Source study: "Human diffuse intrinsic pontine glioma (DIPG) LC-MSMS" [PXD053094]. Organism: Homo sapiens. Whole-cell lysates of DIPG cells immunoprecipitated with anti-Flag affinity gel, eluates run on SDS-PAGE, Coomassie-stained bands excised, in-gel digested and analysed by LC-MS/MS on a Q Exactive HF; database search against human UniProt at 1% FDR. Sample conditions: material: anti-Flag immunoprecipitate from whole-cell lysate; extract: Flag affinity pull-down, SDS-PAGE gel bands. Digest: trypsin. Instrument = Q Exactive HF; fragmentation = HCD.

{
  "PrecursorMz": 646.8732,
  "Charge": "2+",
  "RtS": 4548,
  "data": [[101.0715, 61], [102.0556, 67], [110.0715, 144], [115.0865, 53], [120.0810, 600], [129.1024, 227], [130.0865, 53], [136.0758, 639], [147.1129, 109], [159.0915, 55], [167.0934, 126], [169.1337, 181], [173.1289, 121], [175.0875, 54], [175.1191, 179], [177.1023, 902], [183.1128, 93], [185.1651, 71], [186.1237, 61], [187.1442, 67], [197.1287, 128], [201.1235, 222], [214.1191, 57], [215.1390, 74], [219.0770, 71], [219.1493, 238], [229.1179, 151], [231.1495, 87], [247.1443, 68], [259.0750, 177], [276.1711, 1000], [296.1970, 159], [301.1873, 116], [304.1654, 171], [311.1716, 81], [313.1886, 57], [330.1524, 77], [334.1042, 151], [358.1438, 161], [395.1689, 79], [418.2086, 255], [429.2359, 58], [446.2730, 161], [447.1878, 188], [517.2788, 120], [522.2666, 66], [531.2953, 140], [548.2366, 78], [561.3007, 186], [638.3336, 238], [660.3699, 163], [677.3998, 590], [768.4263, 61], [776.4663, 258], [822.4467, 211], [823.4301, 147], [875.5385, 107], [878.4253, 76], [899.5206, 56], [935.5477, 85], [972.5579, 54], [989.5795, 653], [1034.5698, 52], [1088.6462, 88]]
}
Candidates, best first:
1. [+57.0215]-FVNVVPTFGKK [0.80]
Observed mass: 1291.732 Da
Interpreted peaks: F immonium at 120.0810, y1-H2O at 129.1024, y1-NH3 at 130.0865, y1 at 147.1129, VP-CO internal at 169.1337, a1 at 177.1023, GK internal at 186.1237, VP internal at 197.1287, VN internal at 214.1191, a2 at 276.1711, VVP internal at 296.1970, b2 at 304.1654, VNV internal at 313.1886, b3 at 418.2086, b4 at 517.2788, PTFGK internal at 531.2953, y6-NH3 at 660.3699, y6 at 677.3998, y7 at 776.4663, y8 at 875.5385, y9-NH3 at 972.5579, y9 at 989.5795, y10 at 1088.6462